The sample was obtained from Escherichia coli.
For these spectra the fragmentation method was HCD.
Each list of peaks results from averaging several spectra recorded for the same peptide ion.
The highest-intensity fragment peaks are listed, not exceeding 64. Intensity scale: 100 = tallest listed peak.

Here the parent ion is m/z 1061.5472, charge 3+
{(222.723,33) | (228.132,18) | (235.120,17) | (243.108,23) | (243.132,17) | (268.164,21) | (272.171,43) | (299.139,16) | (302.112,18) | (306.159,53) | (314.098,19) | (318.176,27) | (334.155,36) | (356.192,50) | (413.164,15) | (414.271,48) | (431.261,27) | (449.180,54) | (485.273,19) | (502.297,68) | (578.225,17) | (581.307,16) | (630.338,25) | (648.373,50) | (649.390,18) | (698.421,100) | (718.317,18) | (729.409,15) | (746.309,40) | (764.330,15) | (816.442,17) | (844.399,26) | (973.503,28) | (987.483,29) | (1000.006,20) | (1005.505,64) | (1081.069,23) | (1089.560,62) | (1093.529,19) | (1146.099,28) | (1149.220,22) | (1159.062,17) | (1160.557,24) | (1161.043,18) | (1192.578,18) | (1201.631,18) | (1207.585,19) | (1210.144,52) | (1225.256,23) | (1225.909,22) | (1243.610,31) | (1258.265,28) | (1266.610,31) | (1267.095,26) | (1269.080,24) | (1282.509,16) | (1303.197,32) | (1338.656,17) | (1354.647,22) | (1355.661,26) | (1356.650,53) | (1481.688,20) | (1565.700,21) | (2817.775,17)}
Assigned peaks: 318.176 y3 +NGK; 431.261 y4 +L; 502.297 y5 +A; 698.421 y7 +PV; 1089.560 y20^2; 1210.144 y22^2 +KI; 1303.197 y24^2 +SV; 334.155 b2 +FW; 449.180 b3 +D; 578.225 b4 +E; 764.330 b6 +SV; 1005.505 b8 +KI; 485.273 y5-NH3; 1081.069 y20-NH3^2; 1201.631 y22-NH3^2; 746.309 b6-H2O; 987.483 b8-H2O; 306.159 a2; 228.132 int. LN; 235.120 int. HP; 268.164 int. PVA; 302.112 int. WD; 356.192 int. ALNG
Leading candidate: FWDESVKIPAEEVTVRFEQGHPVALNGK (prob. 0.90)
Modified residues: none; Chemical formula: C145H220N38O43; Calculated mass: 3181.6196 Da; Bond coverage: 9 of 27; Taxon: Escherichia coli; Order not shown by the fragments: F1-W2, S5-V6, K7-I8, P9-H21, P22-V23, N26-K28